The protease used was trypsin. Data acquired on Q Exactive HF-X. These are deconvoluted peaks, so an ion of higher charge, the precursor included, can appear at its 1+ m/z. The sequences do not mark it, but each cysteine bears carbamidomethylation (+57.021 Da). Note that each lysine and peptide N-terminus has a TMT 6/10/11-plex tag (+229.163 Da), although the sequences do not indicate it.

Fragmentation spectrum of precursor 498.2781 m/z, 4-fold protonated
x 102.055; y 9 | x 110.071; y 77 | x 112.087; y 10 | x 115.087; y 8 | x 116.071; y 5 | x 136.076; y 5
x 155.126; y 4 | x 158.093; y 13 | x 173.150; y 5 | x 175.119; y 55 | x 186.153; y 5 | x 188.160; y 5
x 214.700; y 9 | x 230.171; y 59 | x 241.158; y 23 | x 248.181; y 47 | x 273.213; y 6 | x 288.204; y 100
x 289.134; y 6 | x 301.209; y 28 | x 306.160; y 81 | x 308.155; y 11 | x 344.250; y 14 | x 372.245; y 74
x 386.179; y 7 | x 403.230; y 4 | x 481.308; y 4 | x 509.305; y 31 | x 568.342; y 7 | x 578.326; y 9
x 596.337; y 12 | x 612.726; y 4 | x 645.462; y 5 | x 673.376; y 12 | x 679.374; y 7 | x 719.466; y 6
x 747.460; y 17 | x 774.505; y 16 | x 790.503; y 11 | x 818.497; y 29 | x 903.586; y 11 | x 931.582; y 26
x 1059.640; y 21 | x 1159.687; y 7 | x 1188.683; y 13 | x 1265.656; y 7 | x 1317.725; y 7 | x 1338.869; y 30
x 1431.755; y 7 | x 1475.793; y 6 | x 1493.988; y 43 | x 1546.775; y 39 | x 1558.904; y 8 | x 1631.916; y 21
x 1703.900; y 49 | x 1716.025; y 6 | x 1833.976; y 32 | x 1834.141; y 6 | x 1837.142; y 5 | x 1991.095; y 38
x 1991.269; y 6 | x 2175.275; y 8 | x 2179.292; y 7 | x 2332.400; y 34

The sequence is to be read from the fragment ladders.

The 4+ precursor at m/z 498.2781 corresponds to a neutral mass of 1989.083 Da.

From a start of water plus a proton (19.018), the y ions read from the C-terminal end:
y1 175.119: +156.101 = R
y2 288.204: +113.085 = L/I
y3 403.230: +115.026 = D
y5 673.376: +270.146 = tentatively N + R, order unknown
Delta (MH+ - last y): 1316.71 = an unresolved gap

With a proton (1.007) as the starting point, the b ladder from the N-terminus reads:
b2 747.460: +746.453 = tentatively C(+57.02) + K(+229.16), after taking off the terminal +229.16, order unknown
b3 818.497: +71.037 = A
b4 931.582: +113.085 = L/I
b5 1059.640: +128.058 = Q
b6 1188.683: +129.043 = E
b7 1317.725: +129.042 = E

So far the sequence reads [746.453]ALQEE[270.146]DLR, with masses in place of the unread parts. Leu and Ile weigh the same, so both are written L.

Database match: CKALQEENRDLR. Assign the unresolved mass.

746.453 = [TMT6plex]-C[Carbamidomethyl]K[TMT6plex] (calculated 746.451)
270.146 = NR (calculated 270.144)
Calculated mass 1989.083 Da; observed 1989.083 Da.

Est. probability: 0.99
Fragment matches:
102.055 immonium E
112.087 immonium R-NH3
158.093 y1-NH3
175.119 y1
230.171 tag ion
288.204 y2
386.179 int(NRD)
403.230 y3
673.376 y5
719.466 a2
747.460 b2
790.503 a3
818.497 b3
903.586 a4
931.582 b4
1059.640 b5
1188.683 b6
1317.725 b7